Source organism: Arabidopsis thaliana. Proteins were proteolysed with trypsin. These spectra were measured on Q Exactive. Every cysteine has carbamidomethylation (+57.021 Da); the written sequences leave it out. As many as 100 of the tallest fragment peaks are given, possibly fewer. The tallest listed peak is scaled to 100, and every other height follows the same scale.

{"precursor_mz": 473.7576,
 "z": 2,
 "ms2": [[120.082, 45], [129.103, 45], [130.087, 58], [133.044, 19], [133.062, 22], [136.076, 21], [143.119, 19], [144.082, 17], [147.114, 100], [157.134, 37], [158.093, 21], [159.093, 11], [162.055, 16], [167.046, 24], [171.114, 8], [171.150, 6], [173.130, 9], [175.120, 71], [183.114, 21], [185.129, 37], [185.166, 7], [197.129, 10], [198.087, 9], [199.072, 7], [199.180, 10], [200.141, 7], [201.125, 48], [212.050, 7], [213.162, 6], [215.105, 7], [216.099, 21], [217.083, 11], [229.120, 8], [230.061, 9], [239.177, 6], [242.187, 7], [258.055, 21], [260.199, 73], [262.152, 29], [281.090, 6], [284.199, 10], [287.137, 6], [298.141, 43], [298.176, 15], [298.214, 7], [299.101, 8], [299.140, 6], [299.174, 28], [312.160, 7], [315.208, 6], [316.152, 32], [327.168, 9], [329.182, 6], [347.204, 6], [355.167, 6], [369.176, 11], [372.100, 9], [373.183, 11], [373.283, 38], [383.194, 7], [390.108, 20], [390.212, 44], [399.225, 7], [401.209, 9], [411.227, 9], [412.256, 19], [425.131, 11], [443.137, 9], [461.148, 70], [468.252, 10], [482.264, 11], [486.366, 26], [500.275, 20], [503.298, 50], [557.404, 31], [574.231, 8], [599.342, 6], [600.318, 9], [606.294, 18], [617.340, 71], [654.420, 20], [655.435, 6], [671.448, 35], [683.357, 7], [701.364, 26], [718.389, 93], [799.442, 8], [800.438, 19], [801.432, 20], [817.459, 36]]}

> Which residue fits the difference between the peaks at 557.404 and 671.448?
The distance between the peaks is 114.044, which fits the residue mass of asparagine (N), 114.043.

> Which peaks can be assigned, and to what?
- y1, 147.114
- y2, 260.199
- y3, 373.283
- y4, 486.366
- y5, 557.404
- y6, 671.448
- b3, 390.108
- b4, 461.148
- b5, 574.231
- y1-H2O, 129.103
- y1-NH3, 130.087
- y2-H2O, 242.187
- y6-NH3, 654.420
- b2-H2O, 258.055
- b3-H2O, 372.100
- b4-H2O, 443.137
- int. ALL, 298.214
- int. NAL, 299.174
- int. NALL, 412.256
- immonium C(cam), 133.044

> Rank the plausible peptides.
1. [+27.9949]-SCNALLLK [probable, 85%]